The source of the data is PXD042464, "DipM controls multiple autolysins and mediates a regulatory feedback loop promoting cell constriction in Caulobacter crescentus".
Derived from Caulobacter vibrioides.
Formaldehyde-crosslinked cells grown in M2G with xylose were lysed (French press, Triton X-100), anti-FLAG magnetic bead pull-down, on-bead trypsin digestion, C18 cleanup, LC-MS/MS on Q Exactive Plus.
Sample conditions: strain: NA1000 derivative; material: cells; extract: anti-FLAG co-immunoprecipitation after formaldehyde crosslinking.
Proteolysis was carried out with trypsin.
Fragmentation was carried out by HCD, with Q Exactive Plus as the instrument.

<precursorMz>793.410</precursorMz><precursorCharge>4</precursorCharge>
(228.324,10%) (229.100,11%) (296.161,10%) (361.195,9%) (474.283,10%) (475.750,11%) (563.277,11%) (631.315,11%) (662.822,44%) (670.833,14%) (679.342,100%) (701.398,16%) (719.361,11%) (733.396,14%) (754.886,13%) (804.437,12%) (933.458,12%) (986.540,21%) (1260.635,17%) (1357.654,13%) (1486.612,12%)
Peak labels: 361.195: y2 +WR | 474.283: y3 +I | 733.396: y6 +STA | 804.437: y7 +A | 1260.635: y11 | 1357.654: y12 +P | 679.342: y12²⁺ | 986.540: b9 | 670.833: y12-NH3²⁺ | 754.886: y14-NH3²⁺ | 229.100: int. PM | 296.161: int. PPT
Hits:
1. RKGMDTLALPMVANFPAPPTEEASTAIWR [90%]
Formula: C141H224N38O41S2
Matched intensity: 64%
Bond coverage: 7 of 28
Species: Caulobacter vibrioides
Observed mass: 3169.611 Da
Stretches of unproven order: R1-L9, P10-A17, P19-E22, S24-A26, W28-R29